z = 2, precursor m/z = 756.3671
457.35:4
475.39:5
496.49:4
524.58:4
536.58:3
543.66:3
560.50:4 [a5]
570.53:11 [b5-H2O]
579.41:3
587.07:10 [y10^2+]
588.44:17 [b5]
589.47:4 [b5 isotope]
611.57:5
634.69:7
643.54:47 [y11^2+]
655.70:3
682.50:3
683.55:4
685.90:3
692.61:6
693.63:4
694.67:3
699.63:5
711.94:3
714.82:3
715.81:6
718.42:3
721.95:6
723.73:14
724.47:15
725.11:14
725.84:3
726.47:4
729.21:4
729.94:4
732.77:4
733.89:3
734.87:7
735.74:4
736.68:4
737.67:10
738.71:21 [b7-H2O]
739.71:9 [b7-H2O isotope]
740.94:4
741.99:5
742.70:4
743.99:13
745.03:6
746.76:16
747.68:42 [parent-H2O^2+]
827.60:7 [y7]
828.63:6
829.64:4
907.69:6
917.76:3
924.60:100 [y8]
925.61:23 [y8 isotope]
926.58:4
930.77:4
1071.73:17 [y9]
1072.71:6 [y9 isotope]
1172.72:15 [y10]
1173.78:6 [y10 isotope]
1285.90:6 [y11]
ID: LILTM(ox)PASM(ox)SMER
How sure: favoured, 70%
Could also be: LILTM(ox)PASMSM(ox)ER - outside chance, 25%

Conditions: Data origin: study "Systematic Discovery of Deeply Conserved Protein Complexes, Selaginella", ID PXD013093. Sample from Selaginella moellendorffii. The sample: run type: fraction series; material: green tissue; extract: native protein extract, size exclusion chromatography; fraction: SEC fraction 23. Protein cleavage by trypsin. Tandem mass spectra were obtained on Orbitrap Fusion Lumos. The fragment scans are low resolution (about ±0.5 m/z).